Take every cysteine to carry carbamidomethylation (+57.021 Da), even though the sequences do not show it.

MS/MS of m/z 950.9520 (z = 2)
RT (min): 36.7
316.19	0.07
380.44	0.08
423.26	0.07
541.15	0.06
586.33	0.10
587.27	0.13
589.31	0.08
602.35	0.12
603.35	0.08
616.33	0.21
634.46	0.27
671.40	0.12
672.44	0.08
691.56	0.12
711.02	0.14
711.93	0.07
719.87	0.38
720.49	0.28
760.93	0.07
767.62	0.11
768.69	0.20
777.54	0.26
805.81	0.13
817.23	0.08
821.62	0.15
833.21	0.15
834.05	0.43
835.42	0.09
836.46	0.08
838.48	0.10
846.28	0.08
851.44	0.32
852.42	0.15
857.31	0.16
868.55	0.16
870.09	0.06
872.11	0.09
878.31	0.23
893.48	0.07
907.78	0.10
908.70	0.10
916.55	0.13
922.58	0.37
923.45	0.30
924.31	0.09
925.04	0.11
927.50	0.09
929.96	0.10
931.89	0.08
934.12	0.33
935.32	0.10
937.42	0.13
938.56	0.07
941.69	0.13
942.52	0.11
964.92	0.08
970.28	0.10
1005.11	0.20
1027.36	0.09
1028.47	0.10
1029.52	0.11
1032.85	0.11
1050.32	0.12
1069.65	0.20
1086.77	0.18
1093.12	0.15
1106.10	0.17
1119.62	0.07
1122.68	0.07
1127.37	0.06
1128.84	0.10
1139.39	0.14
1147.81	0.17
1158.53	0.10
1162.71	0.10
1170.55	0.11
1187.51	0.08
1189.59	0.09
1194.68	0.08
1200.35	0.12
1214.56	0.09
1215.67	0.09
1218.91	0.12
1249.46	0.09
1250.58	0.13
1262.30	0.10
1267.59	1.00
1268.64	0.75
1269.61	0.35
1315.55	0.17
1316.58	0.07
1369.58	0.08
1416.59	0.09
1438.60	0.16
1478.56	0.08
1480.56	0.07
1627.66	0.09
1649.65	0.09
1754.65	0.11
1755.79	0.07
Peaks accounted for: y3 = 423.26, y4 = 586.33, y6 = 851.44, y7 = 922.58, y8 = 1069.65, y9 = 1170.55, y10 = 1267.59, y11 2+ = 691.56, y12 = 1438.60, y12 2+ = 719.87, y13 2+ = 777.54, y14 2+ = 834.05, b10 = 1050.32, b11 = 1187.51, b12 = 1315.55, b13 = 1478.56, b15 = 1754.65, y10-NH3 = 1250.58, b6-H2O = 616.33, b6 or y10 2+ = 634.46, y6 iso1 = 852.42, y10 iso1 = 1268.64, b12 iso1 = 1316.58, b15 iso1 = 1755.79
Proposed peptides: {"SFLDGNPTFAHQYFEK": 0.99}
Molecular formula: C89H121N21O26
Monoisotopic mass: 1899.8792 Da
Matched intensity: 39%
Source protein: Phosphodiesterase (Pde6b, A6KPF9)
Location: 10-25
Neutral mass: 1899.889 Da

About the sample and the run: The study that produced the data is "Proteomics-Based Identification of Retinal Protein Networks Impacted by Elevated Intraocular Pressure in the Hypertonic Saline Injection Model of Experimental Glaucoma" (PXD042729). The biological source of the sample is Rattus norvegicus. Conditions of this sample: strain: Brown Norway; material: retina. The sample was digested using trypsin. Analysis was carried out on LTQ Orbitrap Velos. Fragment m/z values are accurate only to about 0.5.